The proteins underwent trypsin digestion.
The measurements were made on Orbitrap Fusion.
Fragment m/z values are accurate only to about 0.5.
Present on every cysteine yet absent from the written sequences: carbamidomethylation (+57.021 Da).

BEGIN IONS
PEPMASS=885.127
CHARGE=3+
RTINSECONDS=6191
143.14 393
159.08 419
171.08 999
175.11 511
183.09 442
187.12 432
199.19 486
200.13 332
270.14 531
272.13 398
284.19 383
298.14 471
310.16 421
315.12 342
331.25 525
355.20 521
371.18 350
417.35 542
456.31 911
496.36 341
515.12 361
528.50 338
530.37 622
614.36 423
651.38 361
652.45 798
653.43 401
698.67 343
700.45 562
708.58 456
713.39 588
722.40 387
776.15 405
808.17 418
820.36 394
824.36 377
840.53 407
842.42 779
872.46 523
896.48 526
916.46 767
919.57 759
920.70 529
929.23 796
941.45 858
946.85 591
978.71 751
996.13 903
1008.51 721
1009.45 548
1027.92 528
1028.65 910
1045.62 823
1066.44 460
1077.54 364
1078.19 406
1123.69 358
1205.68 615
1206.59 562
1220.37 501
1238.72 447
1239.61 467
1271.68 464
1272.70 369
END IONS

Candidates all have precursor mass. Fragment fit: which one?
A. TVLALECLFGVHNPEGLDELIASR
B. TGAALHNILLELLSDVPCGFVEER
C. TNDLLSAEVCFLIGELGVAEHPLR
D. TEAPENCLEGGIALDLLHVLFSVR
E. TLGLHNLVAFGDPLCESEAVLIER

(E)

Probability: 99%
Annotated peaks: [(175.11, "y1"), (417.35, "y3"), (530.37, "y4"), (700.45, "y6"), (916.46, "y8"), (1045.62, "y9"), (1205.68, "y10"), (708.58, "y12++"), (1066.44, "y19++"), (1220.37, "y22++"), (272.13, "b3"), (919.57, "b9"), (1123.69, "b11"), (1238.72, "b12"), (187.12, "a2"), (920.70, "b9 isotope"), (1206.59, "y10 isotope")]